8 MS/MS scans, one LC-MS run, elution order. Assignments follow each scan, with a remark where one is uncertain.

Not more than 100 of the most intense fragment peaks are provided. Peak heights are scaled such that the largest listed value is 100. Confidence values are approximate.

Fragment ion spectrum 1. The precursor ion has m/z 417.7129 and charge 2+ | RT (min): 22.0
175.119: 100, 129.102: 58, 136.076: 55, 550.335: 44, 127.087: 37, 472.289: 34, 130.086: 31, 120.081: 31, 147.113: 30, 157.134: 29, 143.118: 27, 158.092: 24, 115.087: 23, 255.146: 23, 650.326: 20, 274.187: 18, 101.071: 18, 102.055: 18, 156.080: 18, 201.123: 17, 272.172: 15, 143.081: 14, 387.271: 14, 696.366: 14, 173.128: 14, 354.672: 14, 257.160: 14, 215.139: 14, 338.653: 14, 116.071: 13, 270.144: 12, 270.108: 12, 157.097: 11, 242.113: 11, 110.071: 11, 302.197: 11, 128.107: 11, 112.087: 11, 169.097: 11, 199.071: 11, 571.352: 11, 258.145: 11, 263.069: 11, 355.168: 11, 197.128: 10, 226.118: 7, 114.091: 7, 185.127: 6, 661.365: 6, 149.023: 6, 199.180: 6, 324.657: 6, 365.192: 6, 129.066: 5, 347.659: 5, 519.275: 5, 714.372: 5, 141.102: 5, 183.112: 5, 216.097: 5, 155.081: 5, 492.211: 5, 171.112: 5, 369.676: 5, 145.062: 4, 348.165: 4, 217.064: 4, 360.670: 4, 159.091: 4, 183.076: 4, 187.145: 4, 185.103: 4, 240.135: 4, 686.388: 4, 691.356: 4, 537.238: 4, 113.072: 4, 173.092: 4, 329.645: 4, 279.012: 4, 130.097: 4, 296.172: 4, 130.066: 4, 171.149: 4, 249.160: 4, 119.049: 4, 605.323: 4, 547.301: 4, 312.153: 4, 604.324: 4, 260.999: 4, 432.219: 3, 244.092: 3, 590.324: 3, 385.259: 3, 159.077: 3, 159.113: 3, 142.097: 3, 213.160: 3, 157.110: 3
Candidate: M[+15.9949]DVSLPR at M+1
ID confidence: very strong, 99%
Alternative assignments: none in contention
Monoisotopic mass: 832.4113 Da | Protein match: Uncharacterized protein (PTTT1_LOCUS44620, A0A8J9X8T6) | Position in protein: 83-89 | Protein's organism: Phaeodactylum tricornutum | Order not fixed by the main ion series: none
What each peak is:
- 112.087: immonium R-17
- 157.110: y1-18
- 158.092: y1-17
- 175.119: y1
- 199.071: b2-64
- 255.146: y2-17
- 263.069: b2
- 272.172: y2
- 385.259: y3
- 472.289: y4
- 571.352: y5
- 686.388: y6

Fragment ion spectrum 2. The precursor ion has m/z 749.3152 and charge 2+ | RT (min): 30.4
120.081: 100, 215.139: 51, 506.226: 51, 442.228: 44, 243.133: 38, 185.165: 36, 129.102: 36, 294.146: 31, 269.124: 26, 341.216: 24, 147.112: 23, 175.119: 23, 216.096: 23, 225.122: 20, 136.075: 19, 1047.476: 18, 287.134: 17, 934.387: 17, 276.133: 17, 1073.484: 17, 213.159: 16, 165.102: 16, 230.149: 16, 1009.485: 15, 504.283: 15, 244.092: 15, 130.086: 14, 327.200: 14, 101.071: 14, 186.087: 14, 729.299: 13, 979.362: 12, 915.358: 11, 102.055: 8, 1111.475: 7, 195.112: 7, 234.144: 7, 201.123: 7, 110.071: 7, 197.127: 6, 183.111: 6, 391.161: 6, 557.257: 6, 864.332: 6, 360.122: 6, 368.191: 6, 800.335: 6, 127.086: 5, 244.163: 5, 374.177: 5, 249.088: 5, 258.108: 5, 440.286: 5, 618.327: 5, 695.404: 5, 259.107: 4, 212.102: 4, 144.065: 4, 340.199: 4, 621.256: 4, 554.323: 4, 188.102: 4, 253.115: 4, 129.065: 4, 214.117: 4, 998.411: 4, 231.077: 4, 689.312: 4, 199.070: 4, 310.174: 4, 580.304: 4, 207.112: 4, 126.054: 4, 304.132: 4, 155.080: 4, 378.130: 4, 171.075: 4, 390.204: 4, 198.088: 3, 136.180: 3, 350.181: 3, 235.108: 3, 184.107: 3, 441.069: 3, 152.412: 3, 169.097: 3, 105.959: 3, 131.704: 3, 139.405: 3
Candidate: ELFQDAGDDPDM[+15.9949]K at M+1
ID confidence: very strong, 99%
Alternative assignments: none in contention
Monoisotopic mass: 1495.6137 Da | Protein match: Prokaryotic-type class I peptide chain release factors domain-containing protein (PTTT1_LOCUS13388, A0A8J9S5R7) | Position in protein: 63-75 | Protein's organism: Phaeodactylum tricornutum | Order not fixed by the main ion series: E1-L2, A6-D8, P10-D11
What each peak is:
- 101.071: immonium Q
- 102.055: a1
- 120.081: immonium F
- 129.102: y1-18
- 130.086: y1-17
- 147.112: y1
- 215.139: a2
- 225.122: b2-18
- 230.149: y2-64
- 243.133: b2
- 244.092: int. DAG
- 294.146: y2
- 360.122: int. PDM[+15.9949]
- 390.204: b3
- 391.161: y3-18
- 442.228: y4-64
- 506.226: y4
- 557.257: y5-64
- 621.256: y5
- 729.299: y7-64
- 800.335: y8-64
- 864.332: y8
- 979.362: y9

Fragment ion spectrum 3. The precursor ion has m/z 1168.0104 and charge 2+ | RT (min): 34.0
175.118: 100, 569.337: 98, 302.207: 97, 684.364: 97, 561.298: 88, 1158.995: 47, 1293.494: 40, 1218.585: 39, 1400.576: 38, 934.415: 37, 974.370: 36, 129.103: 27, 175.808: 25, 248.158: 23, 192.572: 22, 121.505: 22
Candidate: RLAIDDELDEDDEEDEKER at M+1
ID confidence: strong, 90%
Alternative assignments: none in contention
Monoisotopic mass: 2333.0143 Da | Protein match: Uncharacterized protein (PHATRDRAFT_48573, B7G7Q5) | Position in protein: 538-556 | Protein's organism: Phaeodactylum tricornutum | Order not fixed by the main ion series: R1-D5, E7-D9, E10-D12, E13-D15, E16-E18
What each peak is:
- 175.118: y1
- 561.298: y4
- 569.337: b5
- 684.364: b6
- 934.415: y7
- 1158.995: precursor-17(2+)
- 1293.494: y10

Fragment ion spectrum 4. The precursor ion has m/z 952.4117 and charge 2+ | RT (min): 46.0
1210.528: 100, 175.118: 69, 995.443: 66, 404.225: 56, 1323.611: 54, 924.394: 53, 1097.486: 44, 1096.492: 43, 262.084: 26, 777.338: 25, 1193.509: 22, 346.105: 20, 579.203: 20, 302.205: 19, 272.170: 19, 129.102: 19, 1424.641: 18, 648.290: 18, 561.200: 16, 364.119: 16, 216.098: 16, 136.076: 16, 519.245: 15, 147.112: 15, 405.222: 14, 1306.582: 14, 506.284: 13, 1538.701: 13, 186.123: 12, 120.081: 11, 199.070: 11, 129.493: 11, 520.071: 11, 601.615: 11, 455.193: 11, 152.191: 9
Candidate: DTM[+15.9949]NTLNTAFEEDTQR at M+2
ID confidence: very strong, 99%
Alternative assignments: none in contention
Monoisotopic mass: 1900.8109 Da | Protein match: Uncharacterized protein (PHATRDRAFT_33928, B7FU92) | Position in protein: 137-152 | Protein's organism: Phaeodactylum tricornutum | Order not fixed by the main ion series: D1-M3, T14-Q15
What each peak is:
- 120.081: immonium F
- 175.118: y1
- 199.070: b2-18
- 216.098: int. NT
- 262.084: int. M[+15.9949]N
- 346.105: b3-18
- 364.119: b3
- 404.225: y3
- 519.245: y4
- 561.200: b5-18
- 579.203: b5
- 648.290: y5
- 777.338: y6
- 924.394: y7
- 995.443: y8
- 1096.492: y9
- 1097.486: y9 M+1
- 1193.509: y10-17
- 1210.528: y10
- 1306.582: y11-17
- 1323.611: y11
- 1424.641: y12
- 1538.701: y13

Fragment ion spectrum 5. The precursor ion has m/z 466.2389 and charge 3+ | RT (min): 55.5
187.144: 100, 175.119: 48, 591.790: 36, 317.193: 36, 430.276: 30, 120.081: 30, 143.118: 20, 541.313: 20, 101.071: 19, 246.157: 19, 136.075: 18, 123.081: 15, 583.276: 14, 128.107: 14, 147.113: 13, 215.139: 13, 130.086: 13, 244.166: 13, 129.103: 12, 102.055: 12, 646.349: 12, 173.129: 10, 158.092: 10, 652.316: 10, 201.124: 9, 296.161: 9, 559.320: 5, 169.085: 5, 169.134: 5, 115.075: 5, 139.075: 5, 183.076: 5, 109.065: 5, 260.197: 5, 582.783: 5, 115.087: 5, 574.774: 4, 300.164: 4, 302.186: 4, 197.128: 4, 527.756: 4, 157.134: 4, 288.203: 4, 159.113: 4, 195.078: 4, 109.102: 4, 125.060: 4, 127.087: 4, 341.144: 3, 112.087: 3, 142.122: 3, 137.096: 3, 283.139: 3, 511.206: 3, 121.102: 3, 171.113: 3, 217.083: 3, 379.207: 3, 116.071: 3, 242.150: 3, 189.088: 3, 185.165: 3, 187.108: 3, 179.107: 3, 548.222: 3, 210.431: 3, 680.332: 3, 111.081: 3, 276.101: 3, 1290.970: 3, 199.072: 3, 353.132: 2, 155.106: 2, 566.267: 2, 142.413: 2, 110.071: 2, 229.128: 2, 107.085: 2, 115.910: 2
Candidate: TLQESVASELAAR + a sodium ion in place of a proton (+21.982 Da) (site open)
ID confidence: strong, 90%
Alternative assignments: none in contention
Protein match: ATP synthase gamma chain, chloroplastic (ATPC, Q41075) | Position in protein: 313-325 | Protein's organism: Phaeodactylum tricornutum
What each peak is:
- 101.071: immonium Q
- 102.055: immonium E
- 112.087: immonium R-17
- 143.118: int. VA-28
- 158.092: y1-17
- 159.113: int. SV-28
- 171.113: int. VA
- 175.119: y1
- 187.108: int. SV
- 187.144: a2
- 189.088: int. SE-28
- 197.128: b2-18
- 199.072: int. SE-18
- 215.139: b2
- 217.083: int. SE
- 229.128: y2-17
- 242.150: int. LQ
- 246.157: y2
- 300.164: y3-17
- 317.193: y3
- 430.276: y4
- 527.756: y10(2+)
- 541.313: y5-18
- 559.320: y5
- 582.783: y11-18(2+)
- 583.276: y11-17(2+)
- 591.790: y11(2+)
- 646.349: y6

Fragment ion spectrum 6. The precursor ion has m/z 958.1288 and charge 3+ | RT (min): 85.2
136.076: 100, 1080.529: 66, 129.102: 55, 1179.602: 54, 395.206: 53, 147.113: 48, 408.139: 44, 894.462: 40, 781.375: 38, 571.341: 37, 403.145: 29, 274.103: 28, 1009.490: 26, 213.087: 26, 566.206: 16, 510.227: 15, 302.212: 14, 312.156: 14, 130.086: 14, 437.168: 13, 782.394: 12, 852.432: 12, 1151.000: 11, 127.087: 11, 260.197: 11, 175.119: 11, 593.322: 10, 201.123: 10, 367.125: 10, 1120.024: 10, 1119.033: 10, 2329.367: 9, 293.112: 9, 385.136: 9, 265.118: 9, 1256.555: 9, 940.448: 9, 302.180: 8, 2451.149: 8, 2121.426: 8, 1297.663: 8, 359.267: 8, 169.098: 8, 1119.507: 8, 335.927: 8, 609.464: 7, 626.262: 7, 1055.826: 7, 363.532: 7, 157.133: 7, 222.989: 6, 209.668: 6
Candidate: YEDLLISDRPDVSEAM[+15.9949]QLADPDVIK, carrying an aluminium ion in place of three protons (+23.958 Da) at an undetermined site
ID confidence: weak, 40%
Alternative assignments: none in contention
What each peak is:
- 129.102: y1-18
- 130.086: y1-17
- 136.076: immonium Y
- 147.113: y1
- 260.197: y2
- 265.118: a2
- 293.112: b2
- 312.156: int. PDV
- 359.267: y3
- 408.139: b3
- 571.341: y5
- 781.375: y7
- 894.462: y8
- 1120.024: y20(2+)

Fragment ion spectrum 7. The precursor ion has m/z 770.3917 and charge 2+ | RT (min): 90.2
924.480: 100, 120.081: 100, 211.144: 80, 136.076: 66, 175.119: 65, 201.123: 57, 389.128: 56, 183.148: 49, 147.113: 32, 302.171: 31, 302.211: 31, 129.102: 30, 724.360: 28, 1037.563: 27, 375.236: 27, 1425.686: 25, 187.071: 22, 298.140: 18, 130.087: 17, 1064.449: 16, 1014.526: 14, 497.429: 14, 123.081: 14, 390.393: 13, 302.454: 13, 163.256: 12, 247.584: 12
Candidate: ISDADISIFSDLSR at M+1
ID confidence: very strong, 99%
Alternative assignments: none in contention
Monoisotopic mass: 1537.7624 Da | Protein match: DUF6824 domain-containing protein (PHATRDRAFT_50479, B7GE84) | Position in protein: 621-634 | Protein's organism: Phaeodactylum tricornutum | Order not fixed by the main ion series: D3-D5, S7-I8, F9-D11, L12-S13
What each peak is:
- 120.081: immonium F
- 175.119: y1
- 187.071: int. DA
- 201.123: b2
- 298.140: b3-18
- 375.236: y3
- 389.128: int. SDAD
- 724.360: y6
- 924.480: y8
- 1037.563: y9
- 1425.686: y13

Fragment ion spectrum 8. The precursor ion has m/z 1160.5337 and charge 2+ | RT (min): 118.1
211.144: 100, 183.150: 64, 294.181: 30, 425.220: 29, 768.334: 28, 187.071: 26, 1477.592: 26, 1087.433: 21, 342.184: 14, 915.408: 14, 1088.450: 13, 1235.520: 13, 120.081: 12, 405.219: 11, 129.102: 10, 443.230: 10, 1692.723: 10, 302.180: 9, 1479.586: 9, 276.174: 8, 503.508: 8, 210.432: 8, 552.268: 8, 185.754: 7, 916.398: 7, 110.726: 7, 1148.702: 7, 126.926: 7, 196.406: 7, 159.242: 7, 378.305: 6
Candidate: DAVPLMTLNEFGDFSEEEFK at M+2
ID confidence: strong, 90%
Alternative assignments: none in contention
Monoisotopic mass: 2317.0460 Da | Protein match: Cathepsin propeptide inhibitor domain-containing protein (PTTT1_LOCUS477, A0A8J9S156) | Position in protein: 103-122 | Protein's organism: Phaeodactylum tricornutum | Order not fixed by the main ion series: D1-A2, V3-L8, N9-D13, S15-E16, F19-K20
What each peak is:
- 120.081: immonium F
- 129.102: y1-18
- 187.071: b2
- 294.181: y2
- 342.184: int. PLM
- 405.219: y3-18
- 443.230: int. PLMT
- 552.268: y4
- 768.334: y6
- 915.408: y7
- 1477.592: y12

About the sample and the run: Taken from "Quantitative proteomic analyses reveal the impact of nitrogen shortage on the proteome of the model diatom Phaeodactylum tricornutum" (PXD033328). The sample was sourced from Phaeodactylum tricornutum. Sample conditions: strain: Pt1 CCMP2561; material: cells; time: 7 days. Protease used: trypsin. MS instrument: Q Exactive HF | fragmentation: HCD.